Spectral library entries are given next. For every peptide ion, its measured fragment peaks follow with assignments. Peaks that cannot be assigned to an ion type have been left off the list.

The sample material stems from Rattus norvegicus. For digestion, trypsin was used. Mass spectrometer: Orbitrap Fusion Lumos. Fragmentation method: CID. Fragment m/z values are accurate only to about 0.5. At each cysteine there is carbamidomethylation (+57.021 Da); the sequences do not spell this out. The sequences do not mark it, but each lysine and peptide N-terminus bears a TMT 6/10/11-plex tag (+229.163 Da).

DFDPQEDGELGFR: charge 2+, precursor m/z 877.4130
345.19=5 b1
607.29=85 b3
678.31=34 y6
793.33=4 y7
832.37=3 b5
868.45=7 p-H2O++
961.45=4 b6
1076.49=28 b7
1077.42=1 b7 isotope
1147.56=100 y10
1148.67=9 y10 isotope
1262.57=8 y11 or b9
1375.71=2 b10
1409.69=4 y12
1579.72=1 b12
Posterior probability: 99%

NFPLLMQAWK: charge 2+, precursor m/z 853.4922
344.24=21 b1
376.23=19 y1
463.26=25 a2
491.27=33 b2
562.32=27 y2
633.33=20 y3
673.33=5 a4
701.39=16 b4
743.51=4 y4-H2O
744.36=5 y4-NH3
761.38=19 y4
814.51=36 b5
844.81=44 p-H2O++
892.49=34 y5
893.46=7 y5 isotope
945.62=20 b6
1005.63=22 y6
1073.62=21 b7
1118.64=7 y7
1144.63=20 b8
1215.68=100 y8
1216.71=8 y8 isotope
1330.84=11 b9
1362.77=18 y9
Posterior probability: 99%